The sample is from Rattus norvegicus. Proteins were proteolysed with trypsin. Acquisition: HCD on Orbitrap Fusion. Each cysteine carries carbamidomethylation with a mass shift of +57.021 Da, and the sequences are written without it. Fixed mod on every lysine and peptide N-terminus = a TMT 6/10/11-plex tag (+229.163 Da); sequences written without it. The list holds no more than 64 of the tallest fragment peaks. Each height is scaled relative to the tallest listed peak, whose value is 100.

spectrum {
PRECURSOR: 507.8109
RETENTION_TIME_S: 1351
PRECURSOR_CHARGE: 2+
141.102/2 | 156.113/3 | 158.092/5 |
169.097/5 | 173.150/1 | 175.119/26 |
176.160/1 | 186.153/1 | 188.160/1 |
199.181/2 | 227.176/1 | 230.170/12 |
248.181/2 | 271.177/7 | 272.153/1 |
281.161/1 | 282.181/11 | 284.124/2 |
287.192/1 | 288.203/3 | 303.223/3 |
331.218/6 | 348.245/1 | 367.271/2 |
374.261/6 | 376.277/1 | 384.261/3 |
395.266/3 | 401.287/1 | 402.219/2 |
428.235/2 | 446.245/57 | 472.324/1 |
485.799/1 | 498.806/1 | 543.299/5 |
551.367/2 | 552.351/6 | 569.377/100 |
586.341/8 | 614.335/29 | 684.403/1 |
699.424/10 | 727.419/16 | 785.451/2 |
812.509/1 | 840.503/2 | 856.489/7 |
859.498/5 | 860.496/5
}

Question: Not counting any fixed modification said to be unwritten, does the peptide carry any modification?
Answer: No reportable modification.

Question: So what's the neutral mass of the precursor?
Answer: A neutral mass of 1013.607 Da follows from (m/z − 1.00728) × 2.

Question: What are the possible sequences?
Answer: TDPALLR (high, 99%)

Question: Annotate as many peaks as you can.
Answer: y1+ 175.119, y2+ 288.203, y3+ 401.287, y4+ 472.324, y5+ 569.377, y6+ 684.403, b1+ 331.218, b2+ 446.245, b3+ 543.299, b4+ 614.335, b5+ 727.419, b6+ 840.503, y1-NH3+ 158.092, y2-NH3+ 271.177, y3-NH3+ 384.261, y5-NH3+ 552.351, b2-H2O+ 428.235, a1+ 303.223, a4+ 586.341, a5+ 699.424, a6+ 812.509, precursor-H2O++ 498.806, internal PA-CO 141.102, internal PA 169.097, internal LL-CO 199.181, internal LL 227.176, internal PAL 282.181, internal DPA 284.124, internal PALL 395.266, whole tag 230.170

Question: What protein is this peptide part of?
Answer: NAD(+) hydrolase SARM1 (Sarm1, D3ZUM2), residues 218 to 224.